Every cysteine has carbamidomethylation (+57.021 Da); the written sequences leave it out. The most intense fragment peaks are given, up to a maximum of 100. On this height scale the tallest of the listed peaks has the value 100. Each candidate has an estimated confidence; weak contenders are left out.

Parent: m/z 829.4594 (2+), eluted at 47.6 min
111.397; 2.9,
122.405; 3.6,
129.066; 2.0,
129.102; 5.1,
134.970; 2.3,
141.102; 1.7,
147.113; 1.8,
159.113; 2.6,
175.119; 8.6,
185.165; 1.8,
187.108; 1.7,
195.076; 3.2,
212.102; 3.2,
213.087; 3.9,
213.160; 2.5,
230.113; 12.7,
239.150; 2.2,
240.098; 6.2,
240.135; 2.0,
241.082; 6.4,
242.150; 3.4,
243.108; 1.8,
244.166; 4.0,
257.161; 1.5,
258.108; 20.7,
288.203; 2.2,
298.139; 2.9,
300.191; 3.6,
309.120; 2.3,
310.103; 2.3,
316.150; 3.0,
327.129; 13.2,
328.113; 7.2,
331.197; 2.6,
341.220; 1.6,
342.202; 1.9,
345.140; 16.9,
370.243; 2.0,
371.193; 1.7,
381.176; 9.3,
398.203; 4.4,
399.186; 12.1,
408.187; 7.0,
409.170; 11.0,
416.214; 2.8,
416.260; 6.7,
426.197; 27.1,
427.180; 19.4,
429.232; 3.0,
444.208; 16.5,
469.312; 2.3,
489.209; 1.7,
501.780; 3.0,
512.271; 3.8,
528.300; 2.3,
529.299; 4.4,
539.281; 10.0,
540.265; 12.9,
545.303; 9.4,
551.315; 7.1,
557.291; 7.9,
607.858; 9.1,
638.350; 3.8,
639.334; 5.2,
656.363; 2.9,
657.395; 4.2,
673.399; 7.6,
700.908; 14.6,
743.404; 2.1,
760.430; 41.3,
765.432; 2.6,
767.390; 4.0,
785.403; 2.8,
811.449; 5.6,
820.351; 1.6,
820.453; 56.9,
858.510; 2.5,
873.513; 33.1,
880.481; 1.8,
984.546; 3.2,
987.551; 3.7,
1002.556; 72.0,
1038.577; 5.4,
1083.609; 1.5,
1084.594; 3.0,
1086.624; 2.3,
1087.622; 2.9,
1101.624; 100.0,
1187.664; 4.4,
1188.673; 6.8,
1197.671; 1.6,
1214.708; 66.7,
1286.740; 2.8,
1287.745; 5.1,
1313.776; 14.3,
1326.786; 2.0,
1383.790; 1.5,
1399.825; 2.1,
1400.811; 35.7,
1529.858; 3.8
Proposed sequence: QESVIVEISKEQIR, probability 99%
Monoisotopic mass: 1656.9046 Da
Intensity explained: 83%
Cleavages seen: 13 of 13
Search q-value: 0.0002
Order taken from the database: none
Peak annotations: 159.11 [internal SV-CO]; 175.12 [y1]; 185.17 [internal VI-CO]; 187.11 [internal SV]; 213.16 [internal VI]; 230.11 [a2]; 240.10 [b2-H2O]; 241.08 [b2-NH3]; 242.15 [internal QI]; 258.11 [b2]; 288.20 [y2]; 298.14 [internal ESV-H2O]; 300.19 [internal SVI]; 316.15 [internal ESV]; 327.13 [b3-H2O]; 328.11 [b3-NH3]; 342.20 [internal IVE]; 345.14 [b3]; 371.19 [internal EQI]; 416.21 [a4]; 416.26 [y3]; 426.20 [b4-H2O]; 427.18 [b4-NH3]; 429.23 [internal ESVI]; 444.21 [b4]; 501.78 [y8(2+)]; 529.30 [a5]; 539.28 [b5-H2O]; 540.27 [b5-NH3]; 545.30 [y4]; 551.32 [y9(2+)]; 557.29 [b5]; 607.86 [y10(2+)]; 638.35 [b6-H2O]; 639.33 [b6-NH3]; 656.36 [b6]; 657.40 [y11(2+)]; 673.40 [y5]; 700.91 [y12(2+)]; 743.40 [y6-NH3]; 760.43 [y6]; 765.43 [y13(2+)]; 767.39 [b7-H2O]; 785.40 [b7]; 820.45 [parent-H2O(2+)]; 873.51 [y7]; 880.48 [b8-H2O]; 984.55 [y8-H2O]; 1002.56 [y8]; 1083.61 [y9-H2O]; 1084.59 [y9-NH3]; 1101.62 [y9]; 1197.67 [y10-NH3]; 1214.71 [y10]; 1313.78 [y11]; 1383.79 [y12-NH3]; 1400.81 [y12]; 1529.86 [y13]

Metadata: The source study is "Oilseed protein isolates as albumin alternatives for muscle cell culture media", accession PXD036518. Sample conditions: organism: Glycine max; material: soybean protein isolate; extract: alkaline extraction, acid precipitation, soluble at pH 7.2, ultrafiltration 3 kDa. Protease: trypsin. Note that the data were acquired on Orbitrap Exploris 480 with HCD fragmentation.